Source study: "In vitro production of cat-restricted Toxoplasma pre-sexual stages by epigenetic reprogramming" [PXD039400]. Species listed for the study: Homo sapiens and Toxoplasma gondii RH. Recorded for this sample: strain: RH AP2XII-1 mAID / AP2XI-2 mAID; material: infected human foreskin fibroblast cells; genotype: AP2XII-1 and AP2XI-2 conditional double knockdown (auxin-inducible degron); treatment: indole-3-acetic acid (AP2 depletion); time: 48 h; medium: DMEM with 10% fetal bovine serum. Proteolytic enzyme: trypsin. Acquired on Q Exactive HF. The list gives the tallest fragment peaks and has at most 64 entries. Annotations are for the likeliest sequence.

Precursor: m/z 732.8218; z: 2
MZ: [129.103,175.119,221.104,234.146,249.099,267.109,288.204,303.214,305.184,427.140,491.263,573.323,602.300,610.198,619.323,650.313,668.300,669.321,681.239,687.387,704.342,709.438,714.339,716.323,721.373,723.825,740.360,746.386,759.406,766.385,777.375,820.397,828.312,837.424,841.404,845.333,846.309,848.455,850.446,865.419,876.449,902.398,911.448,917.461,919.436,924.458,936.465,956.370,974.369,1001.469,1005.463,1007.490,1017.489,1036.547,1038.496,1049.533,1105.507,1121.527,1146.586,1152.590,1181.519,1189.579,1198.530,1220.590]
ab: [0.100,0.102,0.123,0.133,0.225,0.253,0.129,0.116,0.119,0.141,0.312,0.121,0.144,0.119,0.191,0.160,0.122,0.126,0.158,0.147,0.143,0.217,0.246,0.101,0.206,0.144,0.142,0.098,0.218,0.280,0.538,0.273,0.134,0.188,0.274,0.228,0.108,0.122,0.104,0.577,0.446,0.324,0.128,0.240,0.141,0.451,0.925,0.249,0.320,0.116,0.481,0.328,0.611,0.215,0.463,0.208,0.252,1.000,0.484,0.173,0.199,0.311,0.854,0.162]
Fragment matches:
129.103	y1-H2O
234.146	y2
249.099	b2-H2O
267.109	b2
305.184	y3
427.140	b3
491.263	y4
602.300	y5-NH3
610.198	b5-H2O
619.323	y5
668.300	y11^2
681.239	b6-H2O
723.825	precursor-H2O^2
766.385	y6
820.397	y7-NH3
828.312	b7-H2O
837.424	y7
846.309	b7
924.458	y8
956.370	b8-H2O
974.369	b8
1038.496	y9
1181.519	y10-NH3
1198.530	y10
Peptide: EHC[Carbamidomethyl]NSAFQWASK (almost certain, 99%)
Calculated monoisotopic mass: 1463.6252 Da
Error: +2.6 ppm
Share of listed intensity explained: 35%
Cleavages seen: 10 of 11
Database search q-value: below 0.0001
Organism: Toxoplasma gondii
Precursor neutral mass: 1463.629 Da
Order taken from the database: S11-K12